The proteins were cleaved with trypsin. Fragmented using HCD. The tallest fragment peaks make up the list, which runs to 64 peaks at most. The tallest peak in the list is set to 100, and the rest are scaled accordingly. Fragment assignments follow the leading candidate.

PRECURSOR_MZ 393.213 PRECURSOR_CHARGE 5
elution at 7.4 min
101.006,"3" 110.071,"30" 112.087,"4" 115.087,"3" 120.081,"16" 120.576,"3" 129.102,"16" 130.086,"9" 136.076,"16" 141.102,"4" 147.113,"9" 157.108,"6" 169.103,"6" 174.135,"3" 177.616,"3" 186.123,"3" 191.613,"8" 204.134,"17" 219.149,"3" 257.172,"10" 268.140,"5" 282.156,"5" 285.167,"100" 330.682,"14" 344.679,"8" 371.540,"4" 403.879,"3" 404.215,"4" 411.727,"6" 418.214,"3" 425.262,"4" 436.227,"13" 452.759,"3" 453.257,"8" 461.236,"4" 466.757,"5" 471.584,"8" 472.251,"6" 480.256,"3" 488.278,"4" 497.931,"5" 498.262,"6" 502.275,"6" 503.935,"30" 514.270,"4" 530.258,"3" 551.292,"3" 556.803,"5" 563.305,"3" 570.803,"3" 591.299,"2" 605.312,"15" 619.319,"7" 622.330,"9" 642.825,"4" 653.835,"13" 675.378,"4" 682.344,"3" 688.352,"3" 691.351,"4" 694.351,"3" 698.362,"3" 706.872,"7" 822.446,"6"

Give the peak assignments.
147.11 -> y(1) | 204.13 -> y(2) | 675.38 -> y(6) | 822.45 -> y(7) | 411.73 -> y(7)^2 | 480.26 -> y(8)^2 | 706.87 -> y(12)^2 | 471.58 -> y(12)^3 | 503.94 -> y(13)^3 | 285.17 -> b(2) | 191.61 -> b(3)^2 | 453.26 -> b(4) | 466.76 -> b(8)^2 | 502.28 -> b(9)^2 | 570.80 -> b(10)^2 | 129.10 -> y(1)-H2O | 130.09 -> y(1)-NH3 | 186.12 -> y(2)-H2O | 698.36 -> y(12)-NH3^2 | 268.14 -> b(2)-NH3 | 436.23 -> b(4)-NH3 | 257.17 -> a(2) | 425.26 -> a(4) | 472.25 -> VRTN[Deamidated] internal | 551.29 -> PPREA internal | 591.30 -> PREAH internal | 688.35 -> PPREAH internal | 110.07 -> H immonium | 112.09 -> R-NH3 immonium | 120.08 -> F immonium

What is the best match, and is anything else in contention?
* RQPAPPREAHFVRTN[Deamidated]GK | 99%

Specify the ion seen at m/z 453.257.
m/z: 453.257 | Ion: b(4) | Description: the first 4 residues (RQPA), charge 1+

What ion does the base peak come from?
Assignment for m/z 285.167: b(2), i.e. the first 2 residues (RQ), charge 1+.

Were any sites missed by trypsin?
The peptide has 3, after R1, R7 and R13.

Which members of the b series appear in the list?
b2, b3, b4, b8, b9 and b10.